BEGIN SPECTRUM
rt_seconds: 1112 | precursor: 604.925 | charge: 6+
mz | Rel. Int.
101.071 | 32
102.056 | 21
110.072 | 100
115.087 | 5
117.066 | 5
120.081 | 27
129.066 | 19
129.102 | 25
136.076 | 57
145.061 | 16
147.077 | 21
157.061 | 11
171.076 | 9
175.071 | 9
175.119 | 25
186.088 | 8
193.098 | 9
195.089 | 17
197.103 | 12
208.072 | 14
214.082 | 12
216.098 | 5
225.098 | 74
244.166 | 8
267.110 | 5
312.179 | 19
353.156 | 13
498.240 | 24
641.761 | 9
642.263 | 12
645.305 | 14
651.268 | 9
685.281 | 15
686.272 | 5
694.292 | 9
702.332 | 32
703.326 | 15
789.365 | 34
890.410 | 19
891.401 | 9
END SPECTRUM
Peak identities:
y1 +R 175.119
y2 +H 312.179
y4 +GQ(+0.98) 498.240
y5 +F 645.305
y6 +G 702.332
y7 +S 789.365
y8 +T 890.410
b2 +SH 225.098
b3 +Q 353.156
b14++ 694.292
b13-H2O++ 641.761
b13-NH3++ 642.263
b14-H2O++ 685.281
a2 197.103
int GS-CO 117.066
int GS 145.061
int SS-CO 147.077
int SS-H2O 157.061
int SS 175.071
int GQ 186.088
int HG 195.089
int QS 216.098
int Q(+0.98)H 267.110
Imm-Q 101.071
Imm-H 110.072
Imm-F 120.081
Imm-Y 136.076
Rank 1: SHQSSYGQHGSGSSQSSGYGQHGSSSGQTSGFGQ(+0.98)HR
Chance of being right: 0.85
Also possible: anything else (0.15)
Chemical formula: C145H210N52O59; Theoretical neutral mass: 3623.5031 Da; Intensity explained: 79%; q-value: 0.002; Species: Homo sapiens; Order taken from the database: S1-H2, S4-S14, Q15-Q28, G33-Q34

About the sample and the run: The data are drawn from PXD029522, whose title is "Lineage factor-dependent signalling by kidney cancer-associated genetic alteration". Sample organism: Homo sapiens. The sample: material: cells; health: clear cell renal cell carcinoma; treatment: anti-HIF2A pull-down. Peptides were produced with trypsin as the protease. Run on Q Exactive, fragmented with HCD.